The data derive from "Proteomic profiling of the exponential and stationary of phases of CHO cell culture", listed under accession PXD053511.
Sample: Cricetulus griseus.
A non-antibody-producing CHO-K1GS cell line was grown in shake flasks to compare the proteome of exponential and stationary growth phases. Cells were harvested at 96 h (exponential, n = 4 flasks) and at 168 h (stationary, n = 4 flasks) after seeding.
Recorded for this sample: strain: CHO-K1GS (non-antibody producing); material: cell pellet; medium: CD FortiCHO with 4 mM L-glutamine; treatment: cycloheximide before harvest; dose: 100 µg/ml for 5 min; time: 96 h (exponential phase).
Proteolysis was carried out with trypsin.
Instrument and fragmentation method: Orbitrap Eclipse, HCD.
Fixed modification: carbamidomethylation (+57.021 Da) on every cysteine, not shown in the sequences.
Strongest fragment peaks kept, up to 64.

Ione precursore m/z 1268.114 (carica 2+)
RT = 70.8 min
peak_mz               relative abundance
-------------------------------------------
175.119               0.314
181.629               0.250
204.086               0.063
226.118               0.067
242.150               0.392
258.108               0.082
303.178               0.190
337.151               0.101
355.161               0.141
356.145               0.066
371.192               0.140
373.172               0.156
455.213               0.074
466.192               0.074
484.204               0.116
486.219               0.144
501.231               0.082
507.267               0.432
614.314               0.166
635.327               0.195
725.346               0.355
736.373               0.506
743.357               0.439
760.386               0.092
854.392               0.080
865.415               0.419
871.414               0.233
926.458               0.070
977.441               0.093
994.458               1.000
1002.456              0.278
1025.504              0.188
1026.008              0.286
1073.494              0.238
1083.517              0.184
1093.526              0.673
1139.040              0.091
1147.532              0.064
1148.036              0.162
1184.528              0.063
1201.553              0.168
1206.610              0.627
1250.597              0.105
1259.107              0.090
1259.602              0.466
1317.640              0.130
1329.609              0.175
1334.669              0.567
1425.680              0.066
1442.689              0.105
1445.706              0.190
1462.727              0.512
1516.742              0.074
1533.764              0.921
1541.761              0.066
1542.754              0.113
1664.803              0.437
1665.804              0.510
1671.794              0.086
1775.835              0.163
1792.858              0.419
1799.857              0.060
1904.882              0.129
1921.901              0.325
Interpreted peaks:
175.119	y1
242.150	b2
258.108	internal QE
303.178	y2
355.161	internal EDK-18
371.192	b3
373.172	internal EDK
486.219	b4
501.231	internal QEDK
507.267	y4
614.314	b5
635.327	y5
725.346	b6-18
736.373	y6
743.357	b6
854.392	b7-17
865.415	y7
871.414	b7
994.458	y8
1002.456	b8
1025.504	y17(2+)
1026.008	y17(2+) isotope
1073.494	b9
1093.526	y9
1147.532	y19(2+)
1148.036	y19(2+) isotope
1184.528	b10-17
1201.553	b10
1206.610	y10
1259.107	precursor-18(2+)
1259.602	precursor-17(2+)
1317.640	y11-17
1329.609	b11
1334.669	y11
1442.689	b12
1445.706	y12-17
1462.727	y12
1516.742	y13-17
1533.764	y13
1541.761	b13
1542.754	b13 isotope
1664.803	y14
1665.804	y14 isotope
1775.835	y15-17
1792.858	y15
1799.857	b15
1904.882	y16-17
1921.901	y16
Interpretation: LQEDKEQMAQQLVEETQGFQR [0.99]
Modified residues: none | Share of listed intensity explained: 90% | Cleavages seen: 18 of 20 | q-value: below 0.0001 | Observed mass: 2534.213 Da | Residues whose order the peaks leave open: L1-Q2, G18-F19